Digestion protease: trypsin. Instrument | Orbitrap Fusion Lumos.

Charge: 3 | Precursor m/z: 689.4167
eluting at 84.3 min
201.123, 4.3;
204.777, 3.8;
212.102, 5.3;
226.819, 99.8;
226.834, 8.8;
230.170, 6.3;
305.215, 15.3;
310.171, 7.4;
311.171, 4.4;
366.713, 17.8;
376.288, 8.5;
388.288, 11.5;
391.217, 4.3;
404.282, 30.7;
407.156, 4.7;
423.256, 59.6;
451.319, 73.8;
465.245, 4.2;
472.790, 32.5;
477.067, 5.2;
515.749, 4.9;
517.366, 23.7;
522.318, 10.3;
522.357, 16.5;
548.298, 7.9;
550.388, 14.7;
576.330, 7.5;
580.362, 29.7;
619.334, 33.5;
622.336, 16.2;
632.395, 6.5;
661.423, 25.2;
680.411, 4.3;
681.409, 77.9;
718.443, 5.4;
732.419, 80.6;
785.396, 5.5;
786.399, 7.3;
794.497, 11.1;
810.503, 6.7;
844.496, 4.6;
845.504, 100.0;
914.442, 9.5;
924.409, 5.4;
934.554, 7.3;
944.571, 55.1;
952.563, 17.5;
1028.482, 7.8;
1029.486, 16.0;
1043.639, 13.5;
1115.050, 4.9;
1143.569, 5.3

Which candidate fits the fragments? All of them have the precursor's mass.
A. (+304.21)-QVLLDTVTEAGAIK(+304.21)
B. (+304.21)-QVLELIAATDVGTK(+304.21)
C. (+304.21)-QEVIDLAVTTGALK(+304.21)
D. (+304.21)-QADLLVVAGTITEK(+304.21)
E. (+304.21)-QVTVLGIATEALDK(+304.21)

Option D, (+304.21)-QADLLVVAGTITEK(+304.21).

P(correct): 99%
Interpreted peaks:
cleaved tag 305.215
y1 451.319
y2 580.362
b3 619.334
y3 681.409
b4 732.419
y4 794.497
b5 845.504
y6-H2O 934.554
b6 944.571
y6 952.563
b7 1043.639